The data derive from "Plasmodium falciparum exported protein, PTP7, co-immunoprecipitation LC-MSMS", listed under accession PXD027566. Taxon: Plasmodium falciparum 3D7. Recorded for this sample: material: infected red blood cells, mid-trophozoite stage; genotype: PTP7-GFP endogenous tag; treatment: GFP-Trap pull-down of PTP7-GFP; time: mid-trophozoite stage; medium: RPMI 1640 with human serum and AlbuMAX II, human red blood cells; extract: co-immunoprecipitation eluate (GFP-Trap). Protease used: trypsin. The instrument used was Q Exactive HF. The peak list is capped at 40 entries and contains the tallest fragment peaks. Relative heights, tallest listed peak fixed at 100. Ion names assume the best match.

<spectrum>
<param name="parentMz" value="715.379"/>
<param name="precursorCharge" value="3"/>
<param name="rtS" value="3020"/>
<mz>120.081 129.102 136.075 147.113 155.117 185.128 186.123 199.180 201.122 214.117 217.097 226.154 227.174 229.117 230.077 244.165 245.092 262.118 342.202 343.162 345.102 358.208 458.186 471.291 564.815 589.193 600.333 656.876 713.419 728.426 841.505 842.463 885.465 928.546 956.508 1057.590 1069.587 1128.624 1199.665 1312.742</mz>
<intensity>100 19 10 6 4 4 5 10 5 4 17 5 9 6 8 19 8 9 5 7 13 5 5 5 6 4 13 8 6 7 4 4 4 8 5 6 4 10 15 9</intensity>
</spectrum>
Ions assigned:
immonium F 120.081
y2 244.165
y1-18 129.102
y11 1199.665
y5 600.333
internal DND 345.102
internal LL-28 199.180
y10 1128.624
b2 262.118
internal LL 227.174
y12 1312.742
y8 928.546
internal ND 230.077
b2-17 245.092
y12^2+ 656.876
internal NDL 343.162
y6 728.426
y13^2+ 713.419
y9 1057.590
internal DL 229.117
y10^2+ 564.815
y1 147.113
y3 358.208
y2-18 226.154
internal SL 201.122
internal DNDL 458.186
internal DLL 342.202
y4 471.291
internal LA 185.128
b5-17 589.193
y7 841.505
Top hit: FNDNDLLLAAESLKELNPK
Assignment confidence: 0.99
Close rivals: n/a
Formula: C95H154N24O32
Monoisotopic mass: 2143.1161 Da
Bond coverage: 14 of 18
Protein: Early transcribed membrane protein 10.2 (PF3D7_1033200, Q8IJ76)
Observed mass: 2143.115 Da
Stretches of unproven order: F1-N2, D3-L6